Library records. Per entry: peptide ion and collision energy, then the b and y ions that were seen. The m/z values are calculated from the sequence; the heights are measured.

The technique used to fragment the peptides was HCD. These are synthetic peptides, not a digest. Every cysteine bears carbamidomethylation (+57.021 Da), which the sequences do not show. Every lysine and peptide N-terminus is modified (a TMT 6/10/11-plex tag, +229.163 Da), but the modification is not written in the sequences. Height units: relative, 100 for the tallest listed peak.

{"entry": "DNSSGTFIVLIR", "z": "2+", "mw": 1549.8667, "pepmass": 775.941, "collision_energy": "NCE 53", "msms": [[175.119, 100, "y1"], [288.203, 14, "y2"], [345.197, 69, "b1"], [401.287, 8, "y3"], [459.240, 33, "b2"], [500.355, 5, "y4"], [546.272, 26, "b3"], [613.440, 2, "y5"], [633.304, 23, "b4"], [690.326, 44, "b5"], [791.373, 42, "b6"], [938.442, 13, "b7"]]}

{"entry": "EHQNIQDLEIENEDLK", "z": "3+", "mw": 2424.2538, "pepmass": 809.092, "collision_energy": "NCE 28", "msms": [[312.669, 4, "b3++"], [359.213, 2, "b1"], [369.690, 30, "b4++"], [376.276, 27, "y1"], [426.232, 19, "b5++"], [489.360, 26, "y2"], [490.262, 23, "b6++"], [496.272, 8, "b2"], [545.303, 1, "y7++"], [547.775, 100, "b7++"], [604.317, 22, "b8++"], [604.387, 15, "y3"], [624.330, 6, "b3"], [668.838, 66, "b9++"], [725.380, 8, "b10++"], [733.429, 11, "y4"], [738.373, 6, "b4"], [789.902, 6, "b11++"], [846.923, 1, "b12++"], [847.472, 19, "y5"], [851.457, 9, "b5"], [911.444, 2, "b13++"], [968.958, 2, "b14++"], [976.515, 17, "y6"], [979.516, 4, "b6"], [1089.599, 9, "y7"], [1094.543, 5, "b7"], [1207.627, 2, "b8"], [1218.641, 5, "y8"], [1331.726, 1, "y9"], [1336.669, 4, "b9"], [1446.753, 2, "y10"]]}

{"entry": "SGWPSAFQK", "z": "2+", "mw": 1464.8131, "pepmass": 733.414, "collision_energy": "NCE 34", "msms": [[317.202, 23, "b1"], [374.224, 44, "b2"], [376.276, 35, "y1"], [453.766, 8, "y6++"], [504.334, 22, "y2"], [546.806, 1, "y7++"], [560.303, 100, "b3"], [651.403, 22, "y3"], [657.356, 2, "b4"], [722.440, 14, "y4"], [744.388, 11, "b5"], [809.472, 10, "y5"], [815.425, 12, "b6"], [906.525, 95, "y6"], [962.493, 8, "b7"], [1090.552, 5, "b8"], [1092.604, 4, "y7"], [1149.625, 8, "y8"]]}

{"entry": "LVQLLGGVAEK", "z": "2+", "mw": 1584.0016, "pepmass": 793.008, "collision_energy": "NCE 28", "msms": [[343.254, 44, "b1"], [376.276, 38, "y1"], [442.323, 52, "b2"], [505.318, 16, "y2"], [570.381, 39, "b3"], [576.355, 29, "y3"], [675.424, 8, "y4"], [683.465, 57, "b4"], [732.445, 24, "y5"], [789.467, 100, "y6"], [796.549, 67, "b5"], [853.571, 18, "b6"], [902.551, 43, "y7"], [910.592, 7, "b7"], [1009.661, 9, "b8"], [1015.635, 20, "y8"], [1080.698, 7, "b9"], [1143.693, 21, "y9"], [1209.740, 11, "b10"], [1242.762, 20, "y10"]]}

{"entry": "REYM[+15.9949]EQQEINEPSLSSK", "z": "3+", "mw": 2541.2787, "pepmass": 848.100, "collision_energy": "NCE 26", "msms": [[424.258, 5, "y6++"], [463.308, 1, "y2"], [550.340, 4, "y3"], [663.424, 2, "y4"], [670.311, 5, "b8++"], [726.853, 5, "b9++"], [750.456, 2, "y5"], [783.875, 5, "b10++"], [848.396, 100, "b11++"], [896.922, 1, "b12++"], [940.438, 2, "b13++"], [976.551, 3, "y7"], [996.980, 2, "b14++"], [1040.496, 1, "b15++"], [1090.594, 4, "y8"], [1203.678, 2, "y9"], [1695.785, 2, "b11"]]}

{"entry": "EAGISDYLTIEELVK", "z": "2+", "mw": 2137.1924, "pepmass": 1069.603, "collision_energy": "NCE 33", "msms": [[359.213, 50, "b1"], [376.276, 100, "y1"], [430.250, 25, "b2"], [475.344, 38, "y2"], [487.271, 33, "b3"], [588.428, 27, "y3"], [600.355, 40, "b4"], [687.387, 18, "b5"], [717.471, 21, "y4"], [802.414, 79, "b6"], [959.597, 12, "y6"], [965.478, 25, "b7"], [1060.645, 46, "y7"], [1078.562, 24, "b8"], [1173.729, 9, "y8"], [1179.609, 13, "b9"], [1292.694, 8, "b10"], [1336.792, 17, "y9"], [1421.736, 5, "b11"], [1538.852, 7, "y11"], [1550.779, 6, "b12"], [1663.863, 4, "b13"], [1779.994, 2, "y14"]]}

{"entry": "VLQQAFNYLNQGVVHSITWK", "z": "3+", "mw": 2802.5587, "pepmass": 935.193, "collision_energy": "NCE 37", "msms": [[329.239, 37, "b1"], [376.276, 78, "y1"], [442.323, 29, "b2"], [500.793, 29, "y6++"], [550.327, 7, "y7++"], [562.355, 49, "y2"], [570.381, 28, "b3"], [628.372, 4, "y9++"], [663.403, 82, "y3"], [698.440, 41, "b4"], [749.422, 6, "y11++"], [769.477, 64, "b5"], [776.487, 47, "y4"], [805.964, 5, "y12++"], [863.519, 100, "y5"], [916.545, 41, "b6"], [971.031, 6, "b15++"], [1000.578, 77, "y6"], [1014.547, 7, "b16++"], [1030.588, 66, "b7"], [1099.646, 30, "y7"], [1193.652, 43, "b8"], [1198.715, 5, "y8"], [1255.736, 20, "y9"], [1306.736, 32, "b9"], [1420.779, 13, "b10"], [1497.838, 9, "y11"], [1548.837, 5, "b11"], [1605.859, 7, "b12"], [1610.922, 7, "y12"], [1704.927, 5, "b13"], [1803.995, 8, "b14"]]}

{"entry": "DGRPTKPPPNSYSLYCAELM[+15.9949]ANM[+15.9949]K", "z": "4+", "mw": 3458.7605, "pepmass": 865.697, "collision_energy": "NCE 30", "msms": [[262.159, 2, "y2++"], [319.181, 3, "y3++"], [345.197, 14, "b1"], [376.276, 33, "y1"], [428.217, 10, "y5++"], [484.759, 7, "y6++"], [523.311, 13, "y2"], [535.975, 4, "b11+++"], [557.343, 7, "b6++"], [590.330, 12, "b12+++"], [619.340, 52, "b13+++"], [637.354, 29, "y3"], [657.035, 53, "b14+++"], [708.391, 32, "y4"], [711.390, 38, "b15+++"], [756.420, 4, "b5"], [759.943, 3, "b10++"], [764.733, 48, "b16+++"], [788.412, 35, "b17+++"], [803.459, 7, "b11++"], [831.426, 100, "b18+++"], [855.427, 22, "y5"], [869.121, 34, "b19+++"], [884.991, 14, "b12++"], [918.133, 15, "b20+++"], [928.507, 33, "b13++"], [968.511, 12, "y6"], [985.049, 33, "b14++"], [1028.838, 3, "b23+++"], [1066.581, 19, "b15++"], [1097.553, 8, "y7"], [1146.596, 7, "b16++"], [1168.590, 7, "y8"], [1182.115, 7, "b17++"], [1246.636, 20, "b18++"], [1303.178, 3, "b19++"]]}